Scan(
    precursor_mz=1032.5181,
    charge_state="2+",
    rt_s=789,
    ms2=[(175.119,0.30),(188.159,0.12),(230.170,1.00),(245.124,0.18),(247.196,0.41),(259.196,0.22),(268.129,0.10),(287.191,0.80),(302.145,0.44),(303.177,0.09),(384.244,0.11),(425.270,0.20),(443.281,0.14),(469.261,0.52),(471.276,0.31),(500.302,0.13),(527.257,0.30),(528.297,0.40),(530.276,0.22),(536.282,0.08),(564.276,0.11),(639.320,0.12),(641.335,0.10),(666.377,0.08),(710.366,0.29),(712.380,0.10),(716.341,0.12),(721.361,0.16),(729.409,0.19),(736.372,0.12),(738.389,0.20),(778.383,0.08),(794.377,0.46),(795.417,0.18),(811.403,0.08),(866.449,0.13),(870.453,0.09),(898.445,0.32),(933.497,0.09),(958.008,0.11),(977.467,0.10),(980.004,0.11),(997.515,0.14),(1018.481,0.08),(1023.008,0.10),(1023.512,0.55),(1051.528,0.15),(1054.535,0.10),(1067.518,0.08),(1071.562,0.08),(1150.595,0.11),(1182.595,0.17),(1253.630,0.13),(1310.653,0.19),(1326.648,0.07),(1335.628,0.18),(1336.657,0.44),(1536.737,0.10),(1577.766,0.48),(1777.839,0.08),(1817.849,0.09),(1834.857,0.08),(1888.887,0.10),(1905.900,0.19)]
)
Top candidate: [TMT6plex]-GPSGPSGEVGQAGPP[Oxidation]GP[Oxidation]AGAR
Estimated confidence: 55%
Also possible: [TMT6plex]-GPSGPSGEVGQAGP[Oxidation]PGP[Oxidation]AGAR, 20%
Same sequence; the site is what is uncertain.
Precursor neutral mass: 2063.022 Da
Matched peaks, assuming the first: 175.12 y1, 230.17 tag ion, 259.20 a1, 268.13 internal-GPP[Oxidation], 287.19 b1, 303.18 y3, 384.24 b2, 443.28 a3, 471.28 b3, 500.30 a4, 527.26 y6-NH3, 528.30 b4, 639.32 y14-H2O 2+, 712.38 b6, 794.38 y9-NH3, 811.40 y9, 870.45 a8, 898.45 b8, 997.52 b9, 1023.51 precursor-H2O 2+, 1054.54 b10, 1067.52 y12, 1182.60 b11, 1253.63 b12, 1310.65 b13, 1335.63 y15-NH3, 1536.74 y17, 1577.77 b16, 1777.84 y20

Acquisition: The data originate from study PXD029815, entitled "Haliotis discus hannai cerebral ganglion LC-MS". The material is from Haliotis discus hannai. Sample details: run type: fraction series; material: cerebral ganglion; time of day: 00:00 (group D) and 12:00 (group L) mixed in TMT set. Proteins were cut into peptides with trypsin. Run on LTQ FT, fragmented with HCD.